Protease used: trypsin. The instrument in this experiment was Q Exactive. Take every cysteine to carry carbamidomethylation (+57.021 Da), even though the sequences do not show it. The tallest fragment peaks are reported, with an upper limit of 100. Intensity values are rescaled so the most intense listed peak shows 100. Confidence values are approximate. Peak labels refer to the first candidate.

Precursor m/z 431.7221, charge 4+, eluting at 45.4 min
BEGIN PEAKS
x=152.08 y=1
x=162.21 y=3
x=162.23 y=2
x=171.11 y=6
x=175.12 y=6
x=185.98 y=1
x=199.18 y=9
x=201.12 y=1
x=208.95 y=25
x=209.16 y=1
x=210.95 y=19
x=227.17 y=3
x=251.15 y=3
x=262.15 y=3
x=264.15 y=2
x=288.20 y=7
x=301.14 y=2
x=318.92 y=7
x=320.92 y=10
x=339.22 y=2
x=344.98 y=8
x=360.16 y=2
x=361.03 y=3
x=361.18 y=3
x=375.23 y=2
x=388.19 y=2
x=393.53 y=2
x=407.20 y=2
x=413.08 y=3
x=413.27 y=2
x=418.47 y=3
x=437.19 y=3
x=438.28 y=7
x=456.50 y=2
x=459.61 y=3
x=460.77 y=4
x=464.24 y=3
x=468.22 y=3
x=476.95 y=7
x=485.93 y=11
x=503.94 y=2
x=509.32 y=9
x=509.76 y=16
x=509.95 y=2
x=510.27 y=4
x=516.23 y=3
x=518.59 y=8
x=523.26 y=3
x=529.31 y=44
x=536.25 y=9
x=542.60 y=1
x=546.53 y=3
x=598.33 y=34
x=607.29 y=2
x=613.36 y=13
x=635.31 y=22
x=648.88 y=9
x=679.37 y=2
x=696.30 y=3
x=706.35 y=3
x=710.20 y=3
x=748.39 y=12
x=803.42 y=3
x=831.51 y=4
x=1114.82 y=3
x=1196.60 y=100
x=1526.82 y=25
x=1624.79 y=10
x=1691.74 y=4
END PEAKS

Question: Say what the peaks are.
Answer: y1 at 175.12 | y2 at 288.20 | y3 at 375.23 | y5 at 529.31 | y6 at 696.30 | y9^2 at 509.76 | y13^3 at 518.59 | y14 at 1624.79 | b2 at 171.11 | b7 at 803.42 | y6-H3PO4 at 598.33 | y9-H3PO4^2 at 460.77 | y14-H3PO4 at 1526.82 | int(VRT(ph)) at 437.19

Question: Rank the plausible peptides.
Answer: VAVVRT(ph)PPKS(ph)PGSLR
Est. probability: 99%

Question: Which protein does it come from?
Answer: Microtubule-associated protein (LOC113046791, A0A6P6JUL3, Carassius auratus), residues 569 to 583 (shared; other genes: 1).